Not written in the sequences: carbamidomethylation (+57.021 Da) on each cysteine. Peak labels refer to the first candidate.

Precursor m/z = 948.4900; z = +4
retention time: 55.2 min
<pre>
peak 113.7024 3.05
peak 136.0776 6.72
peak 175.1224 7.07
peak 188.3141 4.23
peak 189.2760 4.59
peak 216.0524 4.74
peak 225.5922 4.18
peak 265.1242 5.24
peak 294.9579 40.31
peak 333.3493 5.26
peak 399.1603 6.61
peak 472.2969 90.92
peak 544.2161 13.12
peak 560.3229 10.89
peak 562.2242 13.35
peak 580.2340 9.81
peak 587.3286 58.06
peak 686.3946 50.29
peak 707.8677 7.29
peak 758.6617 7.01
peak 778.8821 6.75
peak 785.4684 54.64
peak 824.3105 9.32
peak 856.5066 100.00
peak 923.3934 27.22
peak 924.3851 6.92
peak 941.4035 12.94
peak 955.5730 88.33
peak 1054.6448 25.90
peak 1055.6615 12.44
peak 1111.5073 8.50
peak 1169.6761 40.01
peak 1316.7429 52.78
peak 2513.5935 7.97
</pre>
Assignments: 175.12 (y1) | 472.30 (y4) | 587.33 (y5) | 686.39 (y6) | 785.47 (y7) | 856.51 (y8) | 955.57 (y9) | 1054.64 (y10) | 1169.68 (y11) | 1316.74 (y12) | 136.08 (Y immonium)
Peptide: [+42.0106]-QFFEDRHSAIKLRPKEGETYFDVVAVVDPVTR
Conf.: 0.60

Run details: The sample derives from Homo sapiens. Fragmentation = HCD.